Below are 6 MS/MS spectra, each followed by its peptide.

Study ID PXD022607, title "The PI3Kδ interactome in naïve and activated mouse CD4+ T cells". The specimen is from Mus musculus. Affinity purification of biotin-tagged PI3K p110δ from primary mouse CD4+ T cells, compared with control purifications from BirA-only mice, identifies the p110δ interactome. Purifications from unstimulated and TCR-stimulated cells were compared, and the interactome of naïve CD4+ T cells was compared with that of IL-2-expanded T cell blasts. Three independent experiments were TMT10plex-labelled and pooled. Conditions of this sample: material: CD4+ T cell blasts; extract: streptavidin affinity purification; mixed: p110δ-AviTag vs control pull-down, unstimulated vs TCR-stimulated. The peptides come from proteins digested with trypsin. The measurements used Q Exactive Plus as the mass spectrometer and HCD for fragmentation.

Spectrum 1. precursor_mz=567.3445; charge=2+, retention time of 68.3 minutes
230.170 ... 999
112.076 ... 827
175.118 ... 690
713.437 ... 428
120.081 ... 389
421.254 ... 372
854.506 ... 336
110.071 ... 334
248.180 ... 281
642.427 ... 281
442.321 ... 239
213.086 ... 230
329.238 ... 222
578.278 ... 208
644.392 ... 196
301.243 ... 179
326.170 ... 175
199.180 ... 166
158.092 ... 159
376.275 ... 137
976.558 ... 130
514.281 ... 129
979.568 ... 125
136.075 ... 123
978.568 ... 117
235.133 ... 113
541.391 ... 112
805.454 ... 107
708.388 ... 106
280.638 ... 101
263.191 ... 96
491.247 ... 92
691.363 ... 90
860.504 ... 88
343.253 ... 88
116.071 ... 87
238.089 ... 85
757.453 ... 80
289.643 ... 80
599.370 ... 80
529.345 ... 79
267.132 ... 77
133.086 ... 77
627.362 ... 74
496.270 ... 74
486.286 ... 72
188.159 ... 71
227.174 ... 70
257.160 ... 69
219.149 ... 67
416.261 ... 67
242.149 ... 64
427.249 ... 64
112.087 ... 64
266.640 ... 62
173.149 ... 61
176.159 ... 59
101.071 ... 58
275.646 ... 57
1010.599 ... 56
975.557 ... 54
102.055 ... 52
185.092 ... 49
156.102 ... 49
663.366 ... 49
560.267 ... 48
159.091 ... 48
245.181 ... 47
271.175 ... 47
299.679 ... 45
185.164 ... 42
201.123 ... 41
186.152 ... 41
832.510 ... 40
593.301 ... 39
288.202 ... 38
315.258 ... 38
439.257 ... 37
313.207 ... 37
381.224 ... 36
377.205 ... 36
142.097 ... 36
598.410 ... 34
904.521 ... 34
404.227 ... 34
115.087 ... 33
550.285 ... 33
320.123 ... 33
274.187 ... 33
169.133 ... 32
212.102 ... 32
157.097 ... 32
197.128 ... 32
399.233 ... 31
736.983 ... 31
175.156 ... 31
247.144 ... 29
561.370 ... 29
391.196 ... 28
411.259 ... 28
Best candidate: [TMT6plex]-VLVGDFVR (99%)
Modifications: a TMT 6/10/11-plex tag on the N-terminus; Elemental formula: C50[13C]4H89N12[15N]O13; Error: -5.5 ppm
Explained peaks:
- Imm-R-NH3, 112.087
- Imm-F, 120.081
- y1-NH3, 158.092
- y1, 175.118
- tag ion, 230.170
- y2-NH3, 257.160
- y2, 274.187
- a1, 301.243
- internal GDF, 320.123
- b1, 329.238
- y3-NH3, 404.227
- y3, 421.254
- b2, 442.321
- b3, 541.391
- y5, 593.301
- b4, 598.410
- b5, 713.437
- y7, 805.454
- a6, 832.510
- b6, 860.504

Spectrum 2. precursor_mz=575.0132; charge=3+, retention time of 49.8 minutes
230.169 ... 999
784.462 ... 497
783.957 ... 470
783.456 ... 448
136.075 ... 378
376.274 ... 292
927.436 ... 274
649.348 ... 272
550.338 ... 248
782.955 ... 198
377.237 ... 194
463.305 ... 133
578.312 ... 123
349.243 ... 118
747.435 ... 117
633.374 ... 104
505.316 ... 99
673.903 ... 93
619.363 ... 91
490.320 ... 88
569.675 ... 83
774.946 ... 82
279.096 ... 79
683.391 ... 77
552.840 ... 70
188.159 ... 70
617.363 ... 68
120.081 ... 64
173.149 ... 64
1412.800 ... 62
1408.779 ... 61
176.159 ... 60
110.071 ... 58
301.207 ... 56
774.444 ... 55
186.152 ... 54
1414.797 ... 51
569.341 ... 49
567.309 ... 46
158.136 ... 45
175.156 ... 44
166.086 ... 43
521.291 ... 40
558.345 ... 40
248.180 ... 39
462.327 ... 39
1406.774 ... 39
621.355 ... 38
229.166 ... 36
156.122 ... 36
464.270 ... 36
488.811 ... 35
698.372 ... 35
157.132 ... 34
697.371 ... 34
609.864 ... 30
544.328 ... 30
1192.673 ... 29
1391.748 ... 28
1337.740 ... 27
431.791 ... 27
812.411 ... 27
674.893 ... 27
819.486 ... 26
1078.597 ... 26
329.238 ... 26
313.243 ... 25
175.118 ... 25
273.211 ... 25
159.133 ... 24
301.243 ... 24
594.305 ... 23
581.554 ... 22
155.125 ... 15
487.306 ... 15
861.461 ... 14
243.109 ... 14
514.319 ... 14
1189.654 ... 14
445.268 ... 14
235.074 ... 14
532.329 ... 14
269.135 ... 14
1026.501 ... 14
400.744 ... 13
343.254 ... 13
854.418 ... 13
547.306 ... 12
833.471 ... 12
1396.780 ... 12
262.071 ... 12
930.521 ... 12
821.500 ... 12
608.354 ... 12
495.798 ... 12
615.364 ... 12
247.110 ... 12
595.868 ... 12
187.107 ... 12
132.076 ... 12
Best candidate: [TMT6plex]-FIEQNK[TMT6plex]EK[TMT6plex] (99%)
Modifications: a TMT 6/10/11-plex tag on the N-terminus, a TMT 6/10/11-plex tag on K6 and a TMT 6/10/11-plex tag on K8; Elemental formula: C70[13C]12H134N15[15N]3O21; Error: -6.2 ppm
Explained peaks:
- Imm-F, 120.081
- tag ion, 230.169
- a1, 349.243
- y1, 376.274
- b1, 377.237
- y3^2, 431.791
- a2, 462.327
- y2-H2O, 487.306
- y4^2, 488.811
- b2, 490.320
- y2, 505.316
- y5-NH3^2, 544.328
- y5^2, 552.840
- prec-NH3^3, 569.341
- prec-NH3^3 iso1, 569.675
- y6-H2O^2, 608.354
- b6^2, 609.864
- y6^2, 617.363
- b3, 619.363
- y7^2, 673.903
- a5, 833.471
- b5, 861.461

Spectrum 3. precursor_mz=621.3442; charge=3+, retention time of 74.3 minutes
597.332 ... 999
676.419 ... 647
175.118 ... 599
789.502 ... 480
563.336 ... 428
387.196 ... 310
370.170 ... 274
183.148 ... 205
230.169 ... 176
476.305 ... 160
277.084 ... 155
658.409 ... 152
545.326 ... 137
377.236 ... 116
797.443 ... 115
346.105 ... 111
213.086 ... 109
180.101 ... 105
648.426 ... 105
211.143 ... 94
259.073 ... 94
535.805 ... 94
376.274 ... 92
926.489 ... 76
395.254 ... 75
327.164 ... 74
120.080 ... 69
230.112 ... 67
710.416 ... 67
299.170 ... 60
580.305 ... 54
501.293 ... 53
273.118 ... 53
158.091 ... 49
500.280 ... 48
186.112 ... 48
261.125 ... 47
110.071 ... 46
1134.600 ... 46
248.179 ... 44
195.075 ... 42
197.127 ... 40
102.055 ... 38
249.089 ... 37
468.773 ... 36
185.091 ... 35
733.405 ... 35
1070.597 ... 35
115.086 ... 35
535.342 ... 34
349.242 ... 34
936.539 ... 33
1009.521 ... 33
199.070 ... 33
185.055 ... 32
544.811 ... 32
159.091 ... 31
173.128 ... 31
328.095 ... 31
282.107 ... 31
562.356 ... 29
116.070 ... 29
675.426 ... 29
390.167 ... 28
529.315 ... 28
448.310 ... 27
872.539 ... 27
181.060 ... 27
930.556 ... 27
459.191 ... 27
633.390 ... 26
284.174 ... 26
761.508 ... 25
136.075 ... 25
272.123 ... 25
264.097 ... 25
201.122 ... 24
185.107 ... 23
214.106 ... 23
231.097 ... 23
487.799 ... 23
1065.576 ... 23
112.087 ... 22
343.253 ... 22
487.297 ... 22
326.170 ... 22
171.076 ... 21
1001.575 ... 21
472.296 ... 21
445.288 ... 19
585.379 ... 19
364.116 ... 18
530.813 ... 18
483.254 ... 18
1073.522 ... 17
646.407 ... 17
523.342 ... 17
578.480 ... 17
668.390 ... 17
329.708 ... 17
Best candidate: [TMT6plex]-FVSILM[Oxidation]ESIPLPDR (99%)
Modifications: a TMT 6/10/11-plex tag on the N-terminus and oxidation on M6; Elemental formula: C82[13C]4H141N18[15N]O24S; Error: -6.1 ppm
Explained peaks:
- Imm-E, 102.055
- Imm-R-NH3, 112.087
- Imm-F, 120.080
- y1-NH3, 158.091
- internal SI-CO, 173.128
- y1, 175.118
- internal IP-CO, 183.148
- internal PD-CO, 185.091
- internal SI, 201.122
- internal IP, 211.143
- internal PD, 213.086
- tag ion, 230.169
- internal M[Oxidation]E-CO, 249.089
- internal M[Oxidation]E-H2O, 259.073
- internal LM[Oxidation], 261.125
- y2-NH3, 273.118
- internal M[Oxidation]E, 277.084
- y5^2, 299.170
- internal LPD, 326.170
- internal M[Oxidation]ES-H2O, 346.105
- a1, 349.242
- internal M[Oxidation]ES, 364.116
- y3-NH3, 370.170
- b1, 377.236
- y3, 387.196
- internal LM[Oxidation]E, 390.167
- a2, 448.310
- b2, 476.305
- y4-NH3, 483.254
- y4, 500.280
- a3, 535.342
- b3-H2O, 545.326
- b3, 563.336
- y5-NH3, 580.305
- y5, 597.332
- a4, 648.426
- b4-H2O, 658.409
- b4, 676.419
- y6, 710.416
- a5, 761.508
- b5, 789.502
- y7, 797.443
- b6-CH4SO, 872.539
- y8, 926.489
- b6, 936.539
- b7-CH4SO, 1001.575
- y9-CH4SO, 1009.521
- b7, 1065.576
- y9, 1073.522
- b8-H2O, 1134.600

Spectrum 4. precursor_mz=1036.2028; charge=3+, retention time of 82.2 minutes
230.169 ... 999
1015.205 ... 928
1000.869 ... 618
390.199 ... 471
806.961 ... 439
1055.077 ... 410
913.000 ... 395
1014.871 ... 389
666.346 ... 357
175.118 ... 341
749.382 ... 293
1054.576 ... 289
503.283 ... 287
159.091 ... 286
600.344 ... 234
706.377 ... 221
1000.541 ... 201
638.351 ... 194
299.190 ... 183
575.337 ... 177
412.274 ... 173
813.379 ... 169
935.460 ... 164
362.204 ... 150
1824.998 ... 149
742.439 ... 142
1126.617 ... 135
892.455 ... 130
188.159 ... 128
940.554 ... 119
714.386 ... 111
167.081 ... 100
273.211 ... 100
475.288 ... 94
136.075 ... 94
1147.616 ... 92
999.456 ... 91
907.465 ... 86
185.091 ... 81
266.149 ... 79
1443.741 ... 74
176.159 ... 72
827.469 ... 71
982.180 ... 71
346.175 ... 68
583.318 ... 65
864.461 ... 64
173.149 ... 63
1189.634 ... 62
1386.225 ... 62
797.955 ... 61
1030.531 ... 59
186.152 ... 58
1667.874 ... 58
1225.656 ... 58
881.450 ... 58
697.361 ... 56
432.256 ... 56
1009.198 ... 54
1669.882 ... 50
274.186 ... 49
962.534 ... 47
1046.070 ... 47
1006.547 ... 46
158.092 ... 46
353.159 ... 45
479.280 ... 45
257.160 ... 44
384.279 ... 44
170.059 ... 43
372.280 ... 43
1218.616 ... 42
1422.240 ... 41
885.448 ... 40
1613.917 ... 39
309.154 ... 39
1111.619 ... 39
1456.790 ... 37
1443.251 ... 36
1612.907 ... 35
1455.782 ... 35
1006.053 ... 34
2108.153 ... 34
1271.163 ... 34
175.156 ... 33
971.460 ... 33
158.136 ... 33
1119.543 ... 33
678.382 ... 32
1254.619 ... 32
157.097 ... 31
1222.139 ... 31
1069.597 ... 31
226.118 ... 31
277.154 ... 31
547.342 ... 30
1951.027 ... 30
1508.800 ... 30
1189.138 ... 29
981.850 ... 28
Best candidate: [TMT6plex]-C[Carbamidomethyl]LYM[Oxidation]WPSVPDEK[TMT6plex]GELLNPAGTVR (99%)
Modifications: a TMT 6/10/11-plex tag on the N-terminus, carbamidomethylation on C1, oxidation on M4 and a TMT 6/10/11-plex tag on K12; Elemental formula: C133[13C]8H222N32[15N]2O40S2; Error: -5.4 ppm
Explained peaks:
- Imm-Y, 136.075
- internal PS-CO, 157.097
- y1-NH3, 158.092
- Imm-W, 159.091
- internal PS-H2O, 167.081
- y1, 175.118
- internal PS, 185.091
- internal PAG, 226.118
- tag ion, 230.169
- y2-NH3, 257.160
- y2, 274.186
- internal LY, 277.154
- a1, 362.204
- b1, 390.199
- y4, 432.256
- a2, 475.288
- b2, 503.283
- y6-NH3, 583.318
- y6, 600.344
- a3, 638.351
- b3, 666.346
- y7-NH3, 697.361
- y7, 714.386
- y12^2, 742.439
- b4-CH4SO, 749.382
- y13-H2O^2, 797.955
- y13^2, 806.961
- b4, 813.379
- y8, 827.469
- internal PDEK[TMT6plex]GE, 885.448
- y15^2, 913.000
- b5-CH4SO, 935.460
- y9, 940.554
- y16^2, 962.534
- a5, 971.460
- b5, 999.456
- y17^2, 1006.053
- y17^2 iso1, 1006.547
- prec-CH4SO^3, 1014.871
- prec-CH4SO^3 iso1, 1015.205
- prec-NH3^3, 1030.531
- y18-NH3^2, 1046.070
- y18^2, 1054.576
- y18^2 iso1, 1055.077
- y10, 1069.597
- b7-CH4SO, 1119.543
- y11, 1126.617
- y19^2, 1147.616
- b8-CH4SO, 1218.616
- y13, 1612.907
- y13 iso1, 1613.917
- y15, 1824.998
- y18, 2108.153

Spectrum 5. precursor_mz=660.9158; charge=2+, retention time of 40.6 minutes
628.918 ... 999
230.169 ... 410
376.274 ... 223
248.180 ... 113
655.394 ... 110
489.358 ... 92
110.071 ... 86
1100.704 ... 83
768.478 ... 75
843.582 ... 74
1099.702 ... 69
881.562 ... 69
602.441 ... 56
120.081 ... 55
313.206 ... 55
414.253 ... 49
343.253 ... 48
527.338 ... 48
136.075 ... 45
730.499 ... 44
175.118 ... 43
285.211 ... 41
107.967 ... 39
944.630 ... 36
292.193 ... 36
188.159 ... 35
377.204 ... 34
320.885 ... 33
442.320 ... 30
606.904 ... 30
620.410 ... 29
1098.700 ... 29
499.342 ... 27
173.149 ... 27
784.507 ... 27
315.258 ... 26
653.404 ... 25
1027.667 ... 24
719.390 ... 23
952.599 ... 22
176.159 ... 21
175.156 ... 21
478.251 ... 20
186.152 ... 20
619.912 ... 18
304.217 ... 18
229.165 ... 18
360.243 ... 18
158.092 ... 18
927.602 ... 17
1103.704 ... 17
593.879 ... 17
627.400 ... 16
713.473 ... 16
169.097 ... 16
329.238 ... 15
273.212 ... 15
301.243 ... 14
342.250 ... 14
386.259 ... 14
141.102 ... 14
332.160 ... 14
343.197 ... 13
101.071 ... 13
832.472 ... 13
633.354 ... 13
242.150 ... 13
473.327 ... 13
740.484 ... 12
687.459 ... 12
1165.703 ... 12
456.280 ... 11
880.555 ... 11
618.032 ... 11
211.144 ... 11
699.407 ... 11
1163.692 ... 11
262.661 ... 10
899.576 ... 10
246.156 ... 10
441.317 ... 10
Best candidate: [TMT6plex]-M[Oxidation]TLQLIK[TMT6plex] (99%)
Modifications: a TMT 6/10/11-plex tag on the N-terminus, oxidation on M1 and a TMT 6/10/11-plex tag on K7; Elemental formula: C54[13C]8H111N11[15N]2O15S; Error: -6.2 ppm
Explained peaks:
- Imm-Q, 101.071
- tag ion, 230.169
- y1, 376.274
- b1, 377.204
- b2-CH4SO, 414.253
- b2, 478.251
- y2, 489.358
- b3-CH4SO, 527.338
- y3, 602.441
- prec-CH4SO^2, 628.918
- b4-CH4SO, 655.394
- y4-NH3, 713.473
- b4, 719.390
- y4, 730.499
- b5-CH4SO, 768.478
- b5, 832.472
- y5, 843.582
- b6-CH4SO, 881.562
- y6-NH3, 927.602
- y6, 944.630

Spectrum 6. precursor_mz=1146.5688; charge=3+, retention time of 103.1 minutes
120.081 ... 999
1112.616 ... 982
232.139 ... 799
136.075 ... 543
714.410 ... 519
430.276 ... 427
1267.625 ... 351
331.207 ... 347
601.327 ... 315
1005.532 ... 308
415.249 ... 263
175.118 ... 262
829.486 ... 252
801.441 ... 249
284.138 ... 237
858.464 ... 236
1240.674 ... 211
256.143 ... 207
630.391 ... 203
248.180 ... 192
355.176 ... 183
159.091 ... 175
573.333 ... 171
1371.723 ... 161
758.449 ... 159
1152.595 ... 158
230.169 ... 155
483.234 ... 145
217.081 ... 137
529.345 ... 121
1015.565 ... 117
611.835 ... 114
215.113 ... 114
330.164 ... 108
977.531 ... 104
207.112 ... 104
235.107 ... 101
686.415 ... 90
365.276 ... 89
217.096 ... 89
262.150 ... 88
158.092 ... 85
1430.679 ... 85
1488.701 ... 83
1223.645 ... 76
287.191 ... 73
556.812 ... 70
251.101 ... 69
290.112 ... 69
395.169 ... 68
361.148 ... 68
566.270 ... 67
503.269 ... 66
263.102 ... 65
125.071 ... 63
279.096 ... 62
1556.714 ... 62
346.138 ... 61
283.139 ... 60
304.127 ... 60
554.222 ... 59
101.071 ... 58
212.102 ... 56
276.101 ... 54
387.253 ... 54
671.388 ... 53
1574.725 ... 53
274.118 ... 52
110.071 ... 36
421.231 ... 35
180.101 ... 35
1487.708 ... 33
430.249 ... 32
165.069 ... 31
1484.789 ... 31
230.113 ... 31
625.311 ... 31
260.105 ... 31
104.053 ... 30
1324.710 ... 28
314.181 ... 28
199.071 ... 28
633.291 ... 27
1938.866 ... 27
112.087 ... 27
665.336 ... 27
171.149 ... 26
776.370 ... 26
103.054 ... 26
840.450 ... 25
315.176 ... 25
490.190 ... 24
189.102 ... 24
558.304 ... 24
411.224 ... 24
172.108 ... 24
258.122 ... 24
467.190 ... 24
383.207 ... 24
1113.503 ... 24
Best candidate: [TMT6plex]-GQWLSGFFDYGSFSEIM[Oxidation]QPWAQTVVVGR (90%)
Modifications: a TMT 6/10/11-plex tag on the N-terminus and oxidation on M17; Elemental formula: C157[13C]4H230N37[15N]O44S; Error: +2.7 ppm
Explained peaks:
- Imm-Q, 101.071
- Imm-M, 104.053
- Imm-R-NH3, 112.087
- Imm-F, 120.081
- Imm-Y, 136.075
- y1-NH3, 158.092
- Imm-W, 159.091
- y1, 175.118
- internal SE-H2O, 199.071
- internal SF-CO, 207.112
- internal QT-H2O, 212.102
- y2-NH3, 215.113
- internal SE, 217.081
- internal SF-H2O, 217.096
- internal QT, 230.113
- tag ion, 230.169
- y2, 232.139
- internal SF, 235.107
- internal DY-CO, 251.101
- internal PW-CO, 256.143
- internal WA, 258.122
- internal FD, 263.102
- internal M[Oxidation]Q, 276.101
- internal DY, 279.096
- internal PW, 284.138
- b1, 287.191
- y3-NH3, 314.181
- internal SEI, 330.164
- y3, 331.207
- internal PWA, 355.176
- a2, 387.253
- b2, 415.249
- y4, 430.276
- internal GFFD, 467.190
- internal QPWA, 483.234
- y5, 529.345
- y10^2, 556.812
- a3, 573.333
- b3, 601.327
- y11-H2O^2, 611.835
- y6, 630.391
- a4, 686.415
- b4, 714.410
- y7, 758.449
- b5, 801.441
- y8, 829.486
- b6-H2O, 840.450
- b6, 858.464
- a7, 977.531
- b7, 1005.532
- y9, 1015.565
- y10, 1112.616
- b8, 1152.595
- y11-NH3, 1223.645
- y11, 1240.674
- b9, 1267.625
- b10, 1430.679
- b11, 1487.708